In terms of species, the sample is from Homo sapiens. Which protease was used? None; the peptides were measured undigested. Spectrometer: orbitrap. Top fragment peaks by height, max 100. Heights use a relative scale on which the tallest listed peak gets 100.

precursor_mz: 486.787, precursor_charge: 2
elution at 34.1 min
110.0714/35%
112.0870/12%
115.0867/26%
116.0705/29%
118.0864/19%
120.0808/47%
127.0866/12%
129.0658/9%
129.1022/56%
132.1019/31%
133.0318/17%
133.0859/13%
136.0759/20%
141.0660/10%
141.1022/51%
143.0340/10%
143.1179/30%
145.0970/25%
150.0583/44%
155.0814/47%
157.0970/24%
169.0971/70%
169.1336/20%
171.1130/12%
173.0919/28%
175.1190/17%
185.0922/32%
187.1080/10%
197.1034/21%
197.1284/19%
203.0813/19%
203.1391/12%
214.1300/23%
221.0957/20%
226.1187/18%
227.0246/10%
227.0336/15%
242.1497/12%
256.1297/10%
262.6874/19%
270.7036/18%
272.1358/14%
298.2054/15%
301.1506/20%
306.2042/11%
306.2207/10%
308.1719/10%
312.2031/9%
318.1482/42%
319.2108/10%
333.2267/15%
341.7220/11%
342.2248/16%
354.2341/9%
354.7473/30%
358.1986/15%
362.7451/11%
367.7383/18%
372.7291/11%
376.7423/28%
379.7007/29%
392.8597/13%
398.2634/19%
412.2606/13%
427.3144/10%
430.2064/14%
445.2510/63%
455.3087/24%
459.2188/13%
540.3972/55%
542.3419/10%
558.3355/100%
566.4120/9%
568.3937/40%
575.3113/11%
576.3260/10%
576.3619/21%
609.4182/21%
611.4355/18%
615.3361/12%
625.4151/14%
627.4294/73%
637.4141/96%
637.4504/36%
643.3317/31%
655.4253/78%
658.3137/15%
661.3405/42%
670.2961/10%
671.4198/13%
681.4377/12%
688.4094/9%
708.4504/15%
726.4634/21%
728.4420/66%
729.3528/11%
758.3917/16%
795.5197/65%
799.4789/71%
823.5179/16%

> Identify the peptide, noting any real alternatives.
GRKLISPAM, probability 99%

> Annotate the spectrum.
imm(R-NH3) 112.0870; y1+ 150.0583; b2-NH3+ 197.1034; b2+ 214.1300; y2+ 221.0957; y3+ 318.1482; b6-H2O++ 319.2108; b3+ 342.2248; b7-H2O++ 367.7383; b7++ 376.7423; b8++ 412.2606; a4+ 427.3144; b4+ 455.3087; a5+ 540.3972; b5+ 568.3937; a6+ 627.4294; b6-H2O+ 637.4141; b6+ 655.4253; a8+ 795.5197; b8+ 823.5179
Likely also present: ATAGIIGVNR, charge 2, m/z 486.28; its peaks: b2+ 173.0919; y1+ 175.1190; b4+ 301.1506; y4+ 445.2510; y5+ 558.3355; y6+ 671.4198; y7+ 728.4420; y8+ 799.4789